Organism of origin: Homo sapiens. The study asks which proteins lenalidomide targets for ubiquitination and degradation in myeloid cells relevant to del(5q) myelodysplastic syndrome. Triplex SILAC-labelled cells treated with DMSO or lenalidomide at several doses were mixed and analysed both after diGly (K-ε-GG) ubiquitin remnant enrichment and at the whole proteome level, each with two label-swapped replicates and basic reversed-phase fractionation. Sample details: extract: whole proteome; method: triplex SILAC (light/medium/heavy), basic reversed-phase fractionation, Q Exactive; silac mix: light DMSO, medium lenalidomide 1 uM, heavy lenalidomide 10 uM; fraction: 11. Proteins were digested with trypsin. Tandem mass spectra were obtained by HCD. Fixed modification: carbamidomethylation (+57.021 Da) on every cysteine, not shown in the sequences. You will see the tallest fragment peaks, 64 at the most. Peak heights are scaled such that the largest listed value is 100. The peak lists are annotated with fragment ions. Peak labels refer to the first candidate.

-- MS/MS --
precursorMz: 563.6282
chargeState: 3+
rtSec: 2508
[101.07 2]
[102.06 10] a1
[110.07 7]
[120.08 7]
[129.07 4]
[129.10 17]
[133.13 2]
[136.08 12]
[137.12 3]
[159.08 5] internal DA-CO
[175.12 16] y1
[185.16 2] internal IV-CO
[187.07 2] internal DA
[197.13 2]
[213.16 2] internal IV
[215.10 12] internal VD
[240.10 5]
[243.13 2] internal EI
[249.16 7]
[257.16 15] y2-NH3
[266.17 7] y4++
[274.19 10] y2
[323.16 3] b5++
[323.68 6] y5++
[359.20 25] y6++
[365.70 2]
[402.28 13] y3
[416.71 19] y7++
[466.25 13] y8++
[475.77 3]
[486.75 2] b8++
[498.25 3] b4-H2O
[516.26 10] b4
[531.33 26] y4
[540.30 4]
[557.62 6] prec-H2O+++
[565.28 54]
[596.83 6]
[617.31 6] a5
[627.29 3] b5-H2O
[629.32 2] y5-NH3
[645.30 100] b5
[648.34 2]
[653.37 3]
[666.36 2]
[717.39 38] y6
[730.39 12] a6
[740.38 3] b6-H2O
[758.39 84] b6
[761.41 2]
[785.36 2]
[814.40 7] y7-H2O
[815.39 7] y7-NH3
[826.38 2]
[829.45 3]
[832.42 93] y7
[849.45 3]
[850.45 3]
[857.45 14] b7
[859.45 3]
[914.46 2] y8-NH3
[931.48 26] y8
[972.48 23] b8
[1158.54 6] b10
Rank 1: ERVMEIVDADEKVR, very strong
Mods: none
Elemental formula: C70H121N21O25S
Precursor error: +3.8 ppm
Intensity explained: 80%
Bond coverage: 10 of 13
Protein: FACT complex subunit SPT16 (SUPT16H, Q9Y5B9)
Location: 200-213